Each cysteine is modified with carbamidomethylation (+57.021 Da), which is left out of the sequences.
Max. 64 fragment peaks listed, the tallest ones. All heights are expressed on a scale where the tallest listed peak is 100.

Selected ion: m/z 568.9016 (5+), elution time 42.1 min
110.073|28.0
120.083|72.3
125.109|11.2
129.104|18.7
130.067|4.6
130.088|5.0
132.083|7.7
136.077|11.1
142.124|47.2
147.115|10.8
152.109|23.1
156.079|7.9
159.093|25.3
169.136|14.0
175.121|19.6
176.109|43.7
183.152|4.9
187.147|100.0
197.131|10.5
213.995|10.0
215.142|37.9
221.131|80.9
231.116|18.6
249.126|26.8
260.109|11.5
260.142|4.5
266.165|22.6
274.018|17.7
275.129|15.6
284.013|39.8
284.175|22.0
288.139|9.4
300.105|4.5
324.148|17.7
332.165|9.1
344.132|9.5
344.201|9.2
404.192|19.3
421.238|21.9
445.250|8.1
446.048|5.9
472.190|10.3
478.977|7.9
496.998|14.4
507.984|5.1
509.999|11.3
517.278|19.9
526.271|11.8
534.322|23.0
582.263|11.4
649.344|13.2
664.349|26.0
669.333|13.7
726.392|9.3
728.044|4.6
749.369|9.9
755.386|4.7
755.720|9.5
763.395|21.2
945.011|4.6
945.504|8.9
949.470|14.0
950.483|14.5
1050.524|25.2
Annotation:
147.115  y1
284.175  y2
421.238  y3
534.322  y4
649.344  y5
763.395  y6
949.470  y7
1050.524  y8
945.011  y16²⁺
755.720  y20³⁺
215.142  b2
129.104  y1-H2O
130.088  y1-NH3
266.165  y2-H2O
197.131  b2-H2O
344.201  b3-H2O
445.250  b4-H2O
187.147  a2
110.073  immonium H
120.083  immonium F
159.093  immonium W
Peptide: LTFTIGTSMTTGRPNVITWNDIHHK
Certainty: 0.90
PTMs: none; Molecular formula: C126H198N36O37S; Monoisotopic mass: 2839.4439 Da; Precursor mass error: +9.7 ppm; Source protein: Probable E3 ubiquitin-protein ligase DTX3 (DTX3, Q8N9I9); Taxon: Homo sapiens; Precursor neutral mass: 2839.472 Da; Order not shown by the fragments: L1-T2, F3-I5, G6-M9, T10-I17

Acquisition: The sample was prepared from Homo sapiens. Peptides were produced with trypsin as the protease. Fragmentation was done with HCD.